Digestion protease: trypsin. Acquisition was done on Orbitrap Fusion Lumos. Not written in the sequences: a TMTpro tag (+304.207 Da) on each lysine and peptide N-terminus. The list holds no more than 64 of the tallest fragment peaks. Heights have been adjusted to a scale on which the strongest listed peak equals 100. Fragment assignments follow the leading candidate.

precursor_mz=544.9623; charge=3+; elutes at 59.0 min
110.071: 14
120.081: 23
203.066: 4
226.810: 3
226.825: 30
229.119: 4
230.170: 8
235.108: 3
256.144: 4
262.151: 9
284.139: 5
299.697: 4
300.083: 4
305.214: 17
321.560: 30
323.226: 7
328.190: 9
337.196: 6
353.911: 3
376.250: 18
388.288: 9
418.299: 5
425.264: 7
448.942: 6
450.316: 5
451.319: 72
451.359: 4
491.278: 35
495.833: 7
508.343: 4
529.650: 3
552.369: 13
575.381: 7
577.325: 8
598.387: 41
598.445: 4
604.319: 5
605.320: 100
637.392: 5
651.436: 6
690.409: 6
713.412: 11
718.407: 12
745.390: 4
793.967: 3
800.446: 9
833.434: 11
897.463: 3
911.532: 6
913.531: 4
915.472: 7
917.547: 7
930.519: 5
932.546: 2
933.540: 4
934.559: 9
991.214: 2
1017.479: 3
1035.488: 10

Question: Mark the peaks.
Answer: 451.319 = y1 +K, 598.387 = y2 +F, 299.697 = y2^2, 713.412 = y3 +D, 800.446 = y4 +S, 915.472 = y5 +D, 376.250 = b1 +A, 491.278 = b2 +D, 605.320 = b3 +N, 718.407 = b4 +L, 833.434 = b5 +D, 1035.488 = b7 +SD, 897.463 = y5-H2O, 1017.479 = b7-H2O, 577.325 = a3, 690.409 = a4, 203.066 = int. DS, 229.119 = int. LD, 120.081 = imm. F, 305.214 = tag ion

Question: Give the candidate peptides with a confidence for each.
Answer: ADNLDSDFK (almost certain)

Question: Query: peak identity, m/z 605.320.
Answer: That peak, m/z 605.320, is b3: the first 3 residues (ADN), charge 1+.

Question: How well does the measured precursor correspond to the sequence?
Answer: The error is -0.1 ppm relative to the theoretical m/z of 544.9623.

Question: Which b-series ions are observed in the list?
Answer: b1, b2, b3, b4, b5 and b7.